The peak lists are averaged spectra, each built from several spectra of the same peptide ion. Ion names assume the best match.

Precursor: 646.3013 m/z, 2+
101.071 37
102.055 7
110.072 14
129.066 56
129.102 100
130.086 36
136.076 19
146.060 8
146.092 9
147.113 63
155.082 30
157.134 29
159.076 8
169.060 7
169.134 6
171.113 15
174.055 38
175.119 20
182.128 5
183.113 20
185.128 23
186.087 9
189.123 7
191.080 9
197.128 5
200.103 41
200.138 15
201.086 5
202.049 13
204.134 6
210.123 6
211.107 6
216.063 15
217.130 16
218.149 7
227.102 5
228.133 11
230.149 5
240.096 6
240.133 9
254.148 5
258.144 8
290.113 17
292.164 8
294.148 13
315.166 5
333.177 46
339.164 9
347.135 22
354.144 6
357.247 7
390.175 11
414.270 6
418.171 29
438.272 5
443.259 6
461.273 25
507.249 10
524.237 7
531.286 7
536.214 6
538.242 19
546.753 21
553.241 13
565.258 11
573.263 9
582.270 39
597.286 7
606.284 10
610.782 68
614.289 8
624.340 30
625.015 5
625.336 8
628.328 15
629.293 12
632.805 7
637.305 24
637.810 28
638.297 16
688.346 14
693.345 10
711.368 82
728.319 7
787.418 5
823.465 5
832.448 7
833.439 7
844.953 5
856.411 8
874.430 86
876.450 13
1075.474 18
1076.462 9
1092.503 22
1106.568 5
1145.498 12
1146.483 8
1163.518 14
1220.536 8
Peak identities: 101.07 (a2), 102.06 (immonium E), 129.07 (b2), 129.10 (y1-H2O), 130.09 (y1-NH3), 136.08 (immonium Y), 147.11 (y1), 200.10 (b3), 258.14 (y2-H2O), 290.11 (int(AW[Dioxidation])), 292.16 (int(YK)), 315.17 (y3-H2O), 333.18 (y3), 347.14 (int(GAW[Dioxidation])), 390.18 (a4), 418.17 (b4), 443.26 (y4-H2O), 461.27 (y4), 538.24 (y8-NH3++), 546.75 (y8++), 582.27 (y9++), 610.78 (y10++), 624.34 (y5), 625.34 (y5 isotope), 637.31 (precursor-H2O++), 637.81 (precursor-H2O++ isotope), 711.37 (y6), 856.41 (y7-H2O), 874.43 (y7), 1075.47 (y8-NH3), 1076.46 (y8-NH3 isotope), 1092.50 (y8), 1145.50 (b10), 1146.48 (b10 isotope)
Rank 1: AGAW[Dioxidation]YSYKGEK, probability 99%
Matched intensity: 60%; Bonds covered: 9 of 10; Protein: Protein RecA (recA, P0A7G6); Order not shown by the fragments: G9-E10

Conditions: Organism(s): Escherichia coli. Spectra were acquired by HCD fragmentation.